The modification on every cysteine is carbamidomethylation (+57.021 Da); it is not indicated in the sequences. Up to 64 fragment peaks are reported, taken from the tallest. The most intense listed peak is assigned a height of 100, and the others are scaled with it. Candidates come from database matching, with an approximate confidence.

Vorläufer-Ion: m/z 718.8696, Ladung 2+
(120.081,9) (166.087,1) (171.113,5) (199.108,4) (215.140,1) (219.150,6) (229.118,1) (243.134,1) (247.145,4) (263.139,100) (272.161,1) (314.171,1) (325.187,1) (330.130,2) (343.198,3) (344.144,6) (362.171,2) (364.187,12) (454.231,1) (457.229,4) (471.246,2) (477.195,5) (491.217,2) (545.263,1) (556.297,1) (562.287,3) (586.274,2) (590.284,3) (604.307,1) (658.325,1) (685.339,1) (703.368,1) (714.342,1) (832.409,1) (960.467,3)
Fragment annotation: 166.087 -> y1 +F, 263.139 -> y2 +P, 364.187 -> y3 +T, 247.145 -> b2 +FV, 362.171 -> b3 +D, 477.195 -> b4 +D, 590.284 -> b5 +L, 703.368 -> b6 +L, 832.409 -> b7 +E, 960.467 -> b9 +AG, 219.150 -> a2, 562.287 -> a5, 171.113 -> int(GI), 199.108 -> int(TP), 215.140 -> int(IT), 229.118 -> int(DL), 243.134 -> int(LE), 272.161 -> int(GIT), 314.171 -> int(LEA), 330.130 -> int(VDD), 343.198 -> int(AGIT), 344.144 -> int(DDL), 457.229 -> int(DDLL), 471.246 -> int(DLLE), 120.081 -> imm F
Best hit: FVDDLLEAGITPF - high
Monoisotopic mass: 1435.7235 Da | Precursor mass error: +0.8 ppm | Backbone bonds with an ion: 10 of 12 | From protein: beta-glucosidase (SMACR_02293, A0A8S8ZHS7) | Observed mass: 1435.725 Da | Specificity: one end was not made by the enzyme

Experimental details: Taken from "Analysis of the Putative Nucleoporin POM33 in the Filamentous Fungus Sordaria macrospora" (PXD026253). Taxonomy: Sordaria macrospora. Sample details: material: mycelium; medium: biomalt maize medium (BMM), liquid; time: 3 days growth; extract: anti-TagRFP-T pulldown, in-gel tryptic digest. The peptides result from digestion with trypsin. Acquisition was done on Q Exactive HF. Processing: isotope clusters collapsed and converted to charge 1; other peaks left as measured.